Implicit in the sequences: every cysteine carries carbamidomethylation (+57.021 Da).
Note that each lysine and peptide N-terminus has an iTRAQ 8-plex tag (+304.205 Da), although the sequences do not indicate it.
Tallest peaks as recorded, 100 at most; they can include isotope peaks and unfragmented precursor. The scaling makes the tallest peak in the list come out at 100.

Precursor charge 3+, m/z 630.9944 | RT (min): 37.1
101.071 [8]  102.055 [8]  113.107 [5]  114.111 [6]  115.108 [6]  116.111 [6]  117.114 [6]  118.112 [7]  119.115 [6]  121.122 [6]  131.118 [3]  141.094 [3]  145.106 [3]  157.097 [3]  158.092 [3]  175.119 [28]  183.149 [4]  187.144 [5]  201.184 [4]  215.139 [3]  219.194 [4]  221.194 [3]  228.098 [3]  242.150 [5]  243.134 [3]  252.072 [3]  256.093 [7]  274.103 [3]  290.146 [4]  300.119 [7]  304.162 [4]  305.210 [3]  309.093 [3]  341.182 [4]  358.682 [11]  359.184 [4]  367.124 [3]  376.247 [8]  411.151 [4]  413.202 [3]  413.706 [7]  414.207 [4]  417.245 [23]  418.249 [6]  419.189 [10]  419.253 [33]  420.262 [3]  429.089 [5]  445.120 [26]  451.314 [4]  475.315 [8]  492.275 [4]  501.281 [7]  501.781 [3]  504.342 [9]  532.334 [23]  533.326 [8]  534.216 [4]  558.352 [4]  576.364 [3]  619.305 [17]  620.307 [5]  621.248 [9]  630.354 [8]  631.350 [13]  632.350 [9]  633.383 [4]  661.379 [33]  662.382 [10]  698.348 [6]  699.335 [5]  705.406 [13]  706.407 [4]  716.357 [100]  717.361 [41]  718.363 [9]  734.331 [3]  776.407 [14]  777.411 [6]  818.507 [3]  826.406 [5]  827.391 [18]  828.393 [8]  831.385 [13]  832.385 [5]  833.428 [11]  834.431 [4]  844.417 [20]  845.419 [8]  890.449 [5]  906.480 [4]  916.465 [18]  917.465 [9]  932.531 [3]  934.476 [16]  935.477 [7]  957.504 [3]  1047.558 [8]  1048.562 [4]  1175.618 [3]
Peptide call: NLEN[+0.9840]GTLQPSDLER
Estimated probability: 0.99
Runners-up: nothing close
Mods: deamidation on N4 | Monoisotopic mass: 1889.9637 Da | Error: -1.3 ppm | Bond coverage: 12 of 13 | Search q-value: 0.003 | Protein match: Serine/threonine-protein kinase 24 (Stk24, B0LT89) | Neutral mass: 1889.961 Da | Residues whose order the peaks leave open: S10-D11
Peak labels:
y1 +R 175.119
y2 +E 304.162
y3 +L 417.245
y5 +SD 619.305
y6 +P 716.357
y6^2 358.682
y7 +Q 844.417
y8 +L 957.504
b1 +N 419.253
b2 +L 532.334
b3 +E 661.379
b4 +N[+0.9840] 776.407
b5 +G 833.428
b6 +T 934.476
b7 +L 1047.558
b8 +Q 1175.618
y1-17 158.092
y6-18 698.348
y6-17 699.335
y7-18 826.406
y7-17 827.391
y7-18^2 413.706
b6-18 916.465
a2 504.342
a3 633.383
a6 906.480
int. TL-28 187.144
int. TL 215.139
int. LQ 242.150
int. LE 243.134
int. N[+0.9840]GT-18 256.093
int. N[+0.9840]GT 274.103
int. PSD 300.119
int. PSDL 413.202
imm. Q 101.071
imm. E 102.055
whole tag 305.210
tag reporter 113.107
tag reporter 114.111
tag reporter 115.108
tag reporter 116.111
tag reporter 117.114
tag reporter 118.112
tag reporter 119.115
tag reporter 121.122
y6^2 M+1 359.184
y7-18^2 M+1 414.207
y3 M+1 418.249
b1 M+1 420.262
y5 M+1 620.307
b3 M+1 662.382
y6 M+1 717.361
y6 M+2 718.363
b4 M+1 777.411
y7-17 M+1 828.393
b5 M+1 834.431
y7 M+1 845.419
b6-18 M+1 917.465
b6 M+1 935.477
b7 M+1 1048.562

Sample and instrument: Biological source: Rattus rattus. Recorded for this sample: material: INS-1E insulinoma cells; strain: INS-1E. The peptides result from digestion with trypsin. Mass spectrometer: LTQ Orbitrap Velos. Fragmentation method: HCD.